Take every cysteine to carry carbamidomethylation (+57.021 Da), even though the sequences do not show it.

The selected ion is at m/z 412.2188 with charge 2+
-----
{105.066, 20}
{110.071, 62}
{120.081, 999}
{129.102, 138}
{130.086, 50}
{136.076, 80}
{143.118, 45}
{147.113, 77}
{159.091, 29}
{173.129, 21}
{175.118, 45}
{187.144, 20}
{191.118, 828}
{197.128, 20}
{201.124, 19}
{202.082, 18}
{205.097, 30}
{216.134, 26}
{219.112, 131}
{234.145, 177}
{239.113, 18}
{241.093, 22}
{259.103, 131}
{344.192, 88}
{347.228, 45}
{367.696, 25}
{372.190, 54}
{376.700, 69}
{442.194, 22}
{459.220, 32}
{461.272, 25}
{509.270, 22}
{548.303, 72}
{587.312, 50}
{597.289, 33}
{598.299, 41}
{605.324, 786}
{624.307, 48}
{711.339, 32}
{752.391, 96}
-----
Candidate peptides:
1. AFGSNISK	99%
Mods: none
Formula: C36H58N10O12
Theoretical neutral mass: 822.4236 Da
Precursor error: -0.6 ppm
Share of listed intensity explained: 86%
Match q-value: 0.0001
Measured neutral mass: 822.423 Da
Peak assignments:
-----
{105.066, 20} <?>
{110.071, 62} <?>
{120.081, 999} <Imm-F>
{129.102, 138} <y1-18>
{130.086, 50} <y1-17>
{136.076, 80} <?>
{143.118, 45} <?>
{147.113, 77} <y1>
{159.091, 29} <?>
{173.129, 21} <internal IS-28>
{175.118, 45} <?>
{187.144, 20} <?>
{191.118, 828} <a2>
{197.128, 20} <?>
{201.124, 19} <internal IS>
{202.082, 18} <internal SN>
{205.097, 30} <internal FG>
{216.134, 26} <y2-18>
{219.112, 131} <b2>
{234.145, 177} <y2>
{239.113, 18} <?>
{241.093, 22} <internal GSN-18>
{259.103, 131} <internal GSN>
{344.192, 88} <?>
{347.228, 45} <y3>
{367.696, 25} <y7-18^2+>
{372.190, 54} <internal GSNI>
{376.700, 69} <y7^2+>
{442.194, 22} <?>
{459.220, 32} <?>
{461.272, 25} <y4>
{509.270, 22} <?>
{548.303, 72} <y5>
{587.312, 50} <y6-18>
{597.289, 33} <?>
{598.299, 41} <?>
{605.324, 786} <y6>
{624.307, 48} <?>
{711.339, 32} <?>
{752.391, 96} <y7>
-----

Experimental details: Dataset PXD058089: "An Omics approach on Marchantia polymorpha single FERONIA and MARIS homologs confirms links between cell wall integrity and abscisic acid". The material is from Marchantia polymorpha. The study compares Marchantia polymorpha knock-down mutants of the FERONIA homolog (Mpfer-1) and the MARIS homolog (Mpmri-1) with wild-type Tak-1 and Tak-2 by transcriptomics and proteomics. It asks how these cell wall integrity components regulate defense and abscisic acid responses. Proteins were cut into peptides with trypsin. The instrument in this experiment was Q Exactive Plus; ions were fragmented by HCD.